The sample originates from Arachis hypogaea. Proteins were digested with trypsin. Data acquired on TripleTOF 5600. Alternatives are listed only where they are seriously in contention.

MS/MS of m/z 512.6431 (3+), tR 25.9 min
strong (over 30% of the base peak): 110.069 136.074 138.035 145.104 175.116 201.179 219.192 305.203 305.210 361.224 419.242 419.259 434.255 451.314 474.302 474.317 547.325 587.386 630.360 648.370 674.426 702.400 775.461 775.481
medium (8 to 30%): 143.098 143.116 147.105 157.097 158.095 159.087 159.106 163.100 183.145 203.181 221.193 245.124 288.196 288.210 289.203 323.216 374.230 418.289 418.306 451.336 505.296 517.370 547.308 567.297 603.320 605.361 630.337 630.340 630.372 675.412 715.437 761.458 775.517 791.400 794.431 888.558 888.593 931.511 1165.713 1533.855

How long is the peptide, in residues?
Length: 11 residues.

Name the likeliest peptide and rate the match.
(itraq8)-NQTLTSILVSR
Estimated confidence: 0.99
Other possibilities: none close

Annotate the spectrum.
y1 (175.116) | y3 (361.224) | y4 (474.302) | y5 (587.386) | y6 (674.426) | y7 (775.461) | y8 (888.558) | b1 (419.259) | b2 (547.308) | b3 (648.370) | b4 (761.458) | y1-NH3 (158.095) | y2-NH3 (245.124) | b3-H2O (630.360) | b6-H2O (931.511)

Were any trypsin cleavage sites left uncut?
No.

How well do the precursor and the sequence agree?
The computed m/z is 512.6401; the error is therefore +5.8 ppm.

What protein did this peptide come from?
protein-disulfide reductase (Ahy_B03g062769, A0A444ZVS4), residues 167 to 177 (not unique: other genes encoding it, 2).

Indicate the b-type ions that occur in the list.
b1, b2, b3 and b4.